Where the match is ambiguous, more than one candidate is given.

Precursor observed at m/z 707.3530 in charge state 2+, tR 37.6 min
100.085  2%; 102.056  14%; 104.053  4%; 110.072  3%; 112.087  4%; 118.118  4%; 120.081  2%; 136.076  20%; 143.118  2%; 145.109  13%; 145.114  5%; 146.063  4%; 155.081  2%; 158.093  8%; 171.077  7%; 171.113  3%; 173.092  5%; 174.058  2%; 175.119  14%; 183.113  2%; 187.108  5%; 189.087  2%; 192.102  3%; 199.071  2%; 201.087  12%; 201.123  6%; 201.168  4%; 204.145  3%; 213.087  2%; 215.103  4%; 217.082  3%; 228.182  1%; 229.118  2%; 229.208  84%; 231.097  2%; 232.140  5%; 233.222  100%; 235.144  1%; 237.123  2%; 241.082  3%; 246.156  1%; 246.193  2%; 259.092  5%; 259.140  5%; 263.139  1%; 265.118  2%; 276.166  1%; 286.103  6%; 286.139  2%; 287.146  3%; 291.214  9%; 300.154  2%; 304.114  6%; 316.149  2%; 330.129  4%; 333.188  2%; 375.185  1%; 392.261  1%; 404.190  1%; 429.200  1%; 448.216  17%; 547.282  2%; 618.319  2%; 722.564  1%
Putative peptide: [+144.1021]-STDVAEEVYTR [0.99]
Chemical formula: C57[13C]3H96N15[15N]O23
Monoisotopic mass: 1412.6905 Da
Error: +0.7 ppm
Cleavages seen: 7 of 10
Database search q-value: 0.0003
Neutral mass: 1412.691 Da
Matched peaks: 102.056 (Imm-E), 112.087 (Imm-R-NH3), 136.076 (Imm-Y), 145.109 (tag ion), 158.093 (y1-NH3), 175.119 (y1), 204.145 (a1), 232.140 (b1), 259.140 (y2-NH3), 276.166 (y2), 333.188 (b2), 448.216 (b3), 547.282 (b4), 618.319 (b5)

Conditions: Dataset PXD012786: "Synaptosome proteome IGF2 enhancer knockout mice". Organism of origin: Mus musculus. Sample conditions: strain: 129S1 background; material: striatal synaptosomes; itraq channels: wild type and Igf2 enhancer knockout striatum pools. enzyme=trypsin. Instrument | Q Exactive.